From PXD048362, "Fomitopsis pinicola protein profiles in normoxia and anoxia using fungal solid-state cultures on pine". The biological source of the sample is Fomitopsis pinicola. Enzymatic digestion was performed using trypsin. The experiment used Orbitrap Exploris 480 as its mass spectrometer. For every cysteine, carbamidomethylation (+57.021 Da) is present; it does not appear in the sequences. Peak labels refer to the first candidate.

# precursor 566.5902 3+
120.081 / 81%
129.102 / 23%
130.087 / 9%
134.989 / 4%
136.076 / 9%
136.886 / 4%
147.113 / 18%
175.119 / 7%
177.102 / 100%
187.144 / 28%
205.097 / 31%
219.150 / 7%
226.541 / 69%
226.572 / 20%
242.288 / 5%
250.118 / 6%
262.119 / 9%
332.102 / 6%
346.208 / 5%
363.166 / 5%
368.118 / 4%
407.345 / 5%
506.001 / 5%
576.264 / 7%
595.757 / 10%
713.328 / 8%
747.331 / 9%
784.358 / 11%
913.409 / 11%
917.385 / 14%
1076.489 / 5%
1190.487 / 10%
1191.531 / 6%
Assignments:
147.113 → y1 +K
346.208 → y3 +AQ
576.264 → y5 +DD
713.328 → y6 +H
784.358 → y7 +A
913.409 → y8 +E
595.757 → y10++ +NY
747.331 → y13++ +GFV
205.097 → b2 +GF
262.119 → b3 +G
129.102 → y1-H2O
130.087 → y1-NH3
177.102 → a2
368.118 → int(HDD)
120.081 → imm. F
136.076 → imm. Y
Rank 1: GFGFVNYEAHDDAQK, probability 0.99
Modifications: none | Formula: C76H104N20O25 | Calculated monoisotopic mass: 1696.7481 Da | Error: +0.4 ppm | Bond coverage: 9 of 14 | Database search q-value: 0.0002 | From protein: Polyadenylate-binding protein (FOMPIDRAFT_1126356, S8E172) | Protein positions: 228-242 | Observed mass: 1696.749 Da